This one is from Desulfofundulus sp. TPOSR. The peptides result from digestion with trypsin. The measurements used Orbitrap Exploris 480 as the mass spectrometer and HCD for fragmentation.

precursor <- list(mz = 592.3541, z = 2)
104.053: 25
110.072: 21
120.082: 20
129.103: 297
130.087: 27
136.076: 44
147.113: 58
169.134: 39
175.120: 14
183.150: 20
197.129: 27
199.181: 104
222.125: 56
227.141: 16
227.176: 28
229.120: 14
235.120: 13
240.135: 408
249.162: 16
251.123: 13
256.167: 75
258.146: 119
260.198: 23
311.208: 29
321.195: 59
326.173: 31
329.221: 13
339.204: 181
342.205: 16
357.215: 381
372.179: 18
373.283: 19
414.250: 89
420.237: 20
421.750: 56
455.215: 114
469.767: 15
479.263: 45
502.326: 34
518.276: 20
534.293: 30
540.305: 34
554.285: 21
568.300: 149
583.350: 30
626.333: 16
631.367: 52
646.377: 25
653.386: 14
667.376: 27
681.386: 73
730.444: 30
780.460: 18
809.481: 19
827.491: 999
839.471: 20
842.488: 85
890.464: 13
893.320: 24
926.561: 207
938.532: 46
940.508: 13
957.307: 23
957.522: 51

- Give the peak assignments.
  129.103 = y1-H2O; 130.087 = y1-NH3; 147.113 = y1; 169.134 = internal VP-CO; 197.129 = internal VP; 199.181 = internal IL-CO; 227.176 = internal IL; 229.120 = internal VE; 240.135 = b2-H2O; 258.146 = b2; 260.198 = y2; 326.173 = internal PVE; 329.221 = a3; 339.204 = b3-H2O; 357.215 = b3; 372.179 = internal EEI; 373.283 = y3; 414.250 = y7(2+); 455.215 = internal PVEE; 502.326 = y4; 568.300 = internal PVEEI; 583.350 = precursor-H2O(2+); 631.367 = y5; 681.386 = internal PVEEIL; 730.444 = y6; 809.481 = y7-H2O; 827.491 = y7; 926.561 = y8

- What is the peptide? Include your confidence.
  {"EKVPVEEILK": "99%"}

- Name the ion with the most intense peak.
  m/z 827.491, ion y7, the last 7 residues (PVEEILK), charge 1+.

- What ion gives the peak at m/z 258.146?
  At m/z 258.146: b2, corresponding to the first 2 residues (EK), charge 1+.